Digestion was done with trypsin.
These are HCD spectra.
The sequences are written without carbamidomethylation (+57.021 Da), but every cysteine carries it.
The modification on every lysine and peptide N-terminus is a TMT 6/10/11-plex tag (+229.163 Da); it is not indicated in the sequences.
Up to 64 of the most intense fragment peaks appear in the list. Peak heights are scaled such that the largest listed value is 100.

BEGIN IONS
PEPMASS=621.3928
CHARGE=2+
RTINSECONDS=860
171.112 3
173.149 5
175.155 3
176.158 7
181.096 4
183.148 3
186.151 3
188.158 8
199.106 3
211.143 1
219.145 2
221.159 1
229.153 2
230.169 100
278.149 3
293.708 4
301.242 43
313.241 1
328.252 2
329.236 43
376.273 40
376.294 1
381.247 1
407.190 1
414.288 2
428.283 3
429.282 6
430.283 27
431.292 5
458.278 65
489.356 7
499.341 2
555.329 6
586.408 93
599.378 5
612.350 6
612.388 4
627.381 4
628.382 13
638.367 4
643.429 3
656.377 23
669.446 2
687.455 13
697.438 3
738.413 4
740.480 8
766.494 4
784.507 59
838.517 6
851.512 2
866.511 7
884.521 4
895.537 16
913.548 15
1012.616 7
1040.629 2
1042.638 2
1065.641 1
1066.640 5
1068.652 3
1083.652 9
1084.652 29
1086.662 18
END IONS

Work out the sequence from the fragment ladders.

Since the precursor at m/z 621.3928 has charge 2+, its neutral mass is 1240.771 Da.

y ions, from the C-terminus, starting at water plus a proton (19.018):
y1 376.273: +357.255 = K(+229.16)
y2 489.356: +113.083 = L/I
y3 586.408: +97.052 = P
y4 687.455: +101.047 = T
y5 784.507: +97.052 = P
y6 913.548: +129.041 = E
The whole peptide (MH+) lies 328.23 above the last y ion, matching V with the terminal +229.16

b ladder from the N-terminus, baseline proton = 1.007:
b1 329.236: +328.229 = V with the terminal +229.16
b2 458.278: +129.042 = E
b3 555.329: +97.051 = P
b4 656.377: +101.048 = T
b6 866.511: +210.134 = possibly L/I + P (order not shown)
Step from the last b ion to MH+ less water: 357.26 = K(+229.16)

The matching peptide is VEPTPLK; 1240.780 Da is its calculated mass. The ladders do not distinguish L from I.

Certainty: firm
Fragment assignments: 171.112 = int. PT-CO, 181.096 = int. PT-H2O, 183.148 = int. PL-CO, 199.106 = int. PT, 211.143 = int. PL, 230.169 = whole tag, 301.242 = a1, 329.236 = b1, 376.273 = y1, 430.283 = a2, 458.278 = b2, 489.356 = y2, 555.329 = b3, 586.408 = y3, 612.388 = parent-H2O++, 628.382 = a4, 638.367 = b4-H2O, 656.377 = b4, 669.446 = y4-H2O, 687.455 = y4, 766.494 = y5-H2O, 784.507 = y5, 838.517 = a6, 866.511 = b6, 895.537 = y6-H2O, 913.548 = y6